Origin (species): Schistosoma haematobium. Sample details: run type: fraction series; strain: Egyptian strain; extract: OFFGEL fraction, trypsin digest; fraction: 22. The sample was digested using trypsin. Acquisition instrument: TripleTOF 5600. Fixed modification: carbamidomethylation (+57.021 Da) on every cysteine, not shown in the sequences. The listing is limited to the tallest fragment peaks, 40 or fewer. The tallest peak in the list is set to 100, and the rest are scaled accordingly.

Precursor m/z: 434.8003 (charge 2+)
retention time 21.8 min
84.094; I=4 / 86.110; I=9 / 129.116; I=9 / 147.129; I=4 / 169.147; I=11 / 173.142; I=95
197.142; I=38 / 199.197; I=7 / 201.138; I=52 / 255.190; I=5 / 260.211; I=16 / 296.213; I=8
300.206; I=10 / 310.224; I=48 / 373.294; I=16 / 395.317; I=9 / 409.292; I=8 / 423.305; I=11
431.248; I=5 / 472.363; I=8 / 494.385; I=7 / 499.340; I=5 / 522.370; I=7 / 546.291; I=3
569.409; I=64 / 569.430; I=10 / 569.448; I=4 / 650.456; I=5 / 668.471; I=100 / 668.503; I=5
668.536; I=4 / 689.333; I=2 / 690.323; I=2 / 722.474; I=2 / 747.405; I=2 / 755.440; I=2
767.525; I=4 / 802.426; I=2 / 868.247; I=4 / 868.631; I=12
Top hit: TVVPVLLK 0.99
PTMs: none | Formula: C42H77N9O10 | Precursor mass error: +7.7 ppm | Explained intensity: 33% | Cleavages seen: 6 of 7 | From protein: Protein dpy-30-like protein (MS3_04215, A0A094ZMP2) | Residues: 24-31 | Species: Schistosoma haematobium | Precursor neutral mass: 867.586 Da
Peak identities:
mz,ion
373.294,y(3)
423.305,int PVLL
472.363,y(4)
569.409,y(5)
668.471,y(6)
722.474,b(7)
767.525,y(7)